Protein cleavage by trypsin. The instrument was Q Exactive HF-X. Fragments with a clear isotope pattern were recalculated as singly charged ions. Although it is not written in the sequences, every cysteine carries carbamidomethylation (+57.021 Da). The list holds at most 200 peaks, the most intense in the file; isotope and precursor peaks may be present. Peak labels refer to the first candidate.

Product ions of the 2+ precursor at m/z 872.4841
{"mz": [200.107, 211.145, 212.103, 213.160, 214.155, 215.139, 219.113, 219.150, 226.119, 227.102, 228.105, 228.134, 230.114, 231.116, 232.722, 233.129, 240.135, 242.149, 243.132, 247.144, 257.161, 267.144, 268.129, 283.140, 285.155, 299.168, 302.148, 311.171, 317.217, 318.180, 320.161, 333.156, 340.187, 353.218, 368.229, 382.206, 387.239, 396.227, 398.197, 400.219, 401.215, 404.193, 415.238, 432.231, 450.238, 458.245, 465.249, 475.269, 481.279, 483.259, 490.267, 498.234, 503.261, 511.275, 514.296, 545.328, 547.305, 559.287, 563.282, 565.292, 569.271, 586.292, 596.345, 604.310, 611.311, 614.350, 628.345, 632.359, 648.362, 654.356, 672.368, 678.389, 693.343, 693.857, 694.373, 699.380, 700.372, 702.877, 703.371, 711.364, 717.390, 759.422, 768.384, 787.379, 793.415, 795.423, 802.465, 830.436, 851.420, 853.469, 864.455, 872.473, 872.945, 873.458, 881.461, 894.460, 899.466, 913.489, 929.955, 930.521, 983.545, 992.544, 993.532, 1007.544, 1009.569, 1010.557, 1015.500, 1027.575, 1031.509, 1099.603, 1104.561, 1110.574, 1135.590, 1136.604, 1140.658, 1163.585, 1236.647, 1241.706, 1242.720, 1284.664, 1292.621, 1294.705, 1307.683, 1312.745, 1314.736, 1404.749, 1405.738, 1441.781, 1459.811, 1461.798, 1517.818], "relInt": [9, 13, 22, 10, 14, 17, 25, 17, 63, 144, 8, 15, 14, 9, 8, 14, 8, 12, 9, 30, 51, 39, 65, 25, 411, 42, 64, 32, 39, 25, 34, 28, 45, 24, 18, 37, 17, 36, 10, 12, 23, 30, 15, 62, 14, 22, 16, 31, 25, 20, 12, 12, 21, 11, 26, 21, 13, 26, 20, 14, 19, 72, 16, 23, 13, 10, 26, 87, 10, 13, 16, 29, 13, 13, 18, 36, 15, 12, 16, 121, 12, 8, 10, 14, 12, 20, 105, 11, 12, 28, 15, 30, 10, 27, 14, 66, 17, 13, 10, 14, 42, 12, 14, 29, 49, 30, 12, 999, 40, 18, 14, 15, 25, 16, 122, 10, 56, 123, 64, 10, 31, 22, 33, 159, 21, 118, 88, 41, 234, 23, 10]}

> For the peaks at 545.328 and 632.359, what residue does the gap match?
The observed gap, 87.031, agrees with the residue mass of serine (S), 87.032.

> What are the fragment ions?
1027.575: y(10); 285.155: b(3); 1459.811: y(14); 1241.706: y(12); 1140.658: y(11); 802.465: y(8); 632.359: y(6); 586.292: b(6)-H2O; 268.129: b(3)-NH3; 302.148: internal-FAT-H2O; 1242.720: y(12) 13C; 226.119: internal-PQ; 257.161: a(3); 1009.569: y(10)-H2O; 299.168: internal-QGL; 317.217: y(3); 267.144: b(3)-H2O; 699.380: b(7)-H2O; 320.161: internal-FAT; 475.269: a(5); 247.144: internal-VF; 1010.557: y(10)-NH3; 514.296: y(10)^2; 219.113: internal-FA; 283.140: internal-PQG; 318.180: internal-AVF; 604.310: b(6); 1294.705: b(13)-H2O; 503.261: b(5); 545.328: y(5); 219.150: internal-VF-CO; 215.139: internal-TL; 930.521: y(9); 211.145: internal-LP; 913.489: y(9)-NH3; 717.390: b(7); 648.362: y(13)-NH3^2; 614.350: y(6)-H2O

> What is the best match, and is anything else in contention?
NAVFATLPQGLSLDGLK
Certainty: 99%
Close rivals: -